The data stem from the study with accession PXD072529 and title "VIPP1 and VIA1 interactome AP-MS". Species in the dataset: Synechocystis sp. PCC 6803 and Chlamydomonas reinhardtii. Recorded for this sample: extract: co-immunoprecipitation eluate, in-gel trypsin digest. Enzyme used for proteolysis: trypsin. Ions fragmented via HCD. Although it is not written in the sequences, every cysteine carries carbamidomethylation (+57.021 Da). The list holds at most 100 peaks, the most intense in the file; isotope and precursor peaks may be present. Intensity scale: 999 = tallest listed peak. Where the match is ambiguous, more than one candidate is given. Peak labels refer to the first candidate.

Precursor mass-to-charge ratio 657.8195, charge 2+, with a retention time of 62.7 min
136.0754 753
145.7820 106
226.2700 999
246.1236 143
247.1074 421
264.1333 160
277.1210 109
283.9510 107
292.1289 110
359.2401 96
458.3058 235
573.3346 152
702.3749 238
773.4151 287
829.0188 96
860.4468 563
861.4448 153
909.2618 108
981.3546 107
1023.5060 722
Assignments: Y immonium (136.08), a2 (264.13), b2 (292.13), y3 (359.24), y4 (458.31), y5 (573.33), y6 (702.37), y7 (773.42), y8 (860.45), y8 isotope (861.44), y9 (1023.51)
Interpretation: QYYSAEDVALR, probability 0.99
PTMs: none
Elemental formula: C58H87N15O20
Error: -0.6 ppm
Explained intensity: 61%
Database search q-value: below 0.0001